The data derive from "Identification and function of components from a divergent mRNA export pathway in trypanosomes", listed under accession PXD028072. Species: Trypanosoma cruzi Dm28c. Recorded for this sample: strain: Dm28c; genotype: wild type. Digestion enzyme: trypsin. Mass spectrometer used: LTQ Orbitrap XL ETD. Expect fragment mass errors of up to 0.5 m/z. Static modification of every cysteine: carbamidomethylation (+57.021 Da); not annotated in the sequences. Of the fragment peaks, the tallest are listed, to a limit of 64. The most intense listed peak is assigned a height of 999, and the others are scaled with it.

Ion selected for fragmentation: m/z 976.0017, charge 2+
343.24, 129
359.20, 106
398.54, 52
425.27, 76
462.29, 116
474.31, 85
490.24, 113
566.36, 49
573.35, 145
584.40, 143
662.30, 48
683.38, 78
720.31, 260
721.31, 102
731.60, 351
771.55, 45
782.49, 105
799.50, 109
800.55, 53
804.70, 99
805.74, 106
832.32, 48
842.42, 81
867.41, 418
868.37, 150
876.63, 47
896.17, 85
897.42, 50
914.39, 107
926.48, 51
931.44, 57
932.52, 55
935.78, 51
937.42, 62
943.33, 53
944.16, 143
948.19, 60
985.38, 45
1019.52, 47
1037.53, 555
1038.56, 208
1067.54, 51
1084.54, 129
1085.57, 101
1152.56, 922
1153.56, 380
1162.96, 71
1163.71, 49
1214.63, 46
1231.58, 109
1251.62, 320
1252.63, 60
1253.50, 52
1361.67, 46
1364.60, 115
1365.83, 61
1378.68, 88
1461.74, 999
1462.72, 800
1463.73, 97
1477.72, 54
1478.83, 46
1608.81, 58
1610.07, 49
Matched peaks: 343.24 b3; 359.20 y3; 462.29 a4; 474.31 y4; 490.24 b4; 573.35 y5; 683.38 b6-NH3; 720.31 y6; 721.31 y6+i; 731.60 y13²⁺; 771.55 a7; 782.49 b7-NH3; 799.50 b7; 800.55 b7+i; 867.41 y7; 868.37 y7+i; 897.42 b8-NH3; 914.39 b8; 926.48 y16²⁺; 1019.52 y9-H2O; 1037.53 y9; 1038.56 y9+i; 1067.54 b10-NH3; 1084.54 b10; 1085.57 b10+i; 1152.56 y10; 1153.56 y10+i; 1214.63 b11-NH3; 1231.58 b11; 1251.62 y11; 1252.63 y11+i; 1361.67 b12-NH3; 1364.60 y12; 1378.68 b12; 1461.74 y13; 1462.72 y13+i; 1477.72 b13; 1478.83 b13+i; 1608.81 y14
Sequence: VENFPLVDGLFFVDSPR
Certainty: 99%
Not ruled out: none
Elemental formula: C92H135N21O26 | Calculated mass: 1949.9887 Da | Cleavages seen: 12 of 16 | Residues whose order the peaks leave open: E2-N3, G9-L10, S15-R17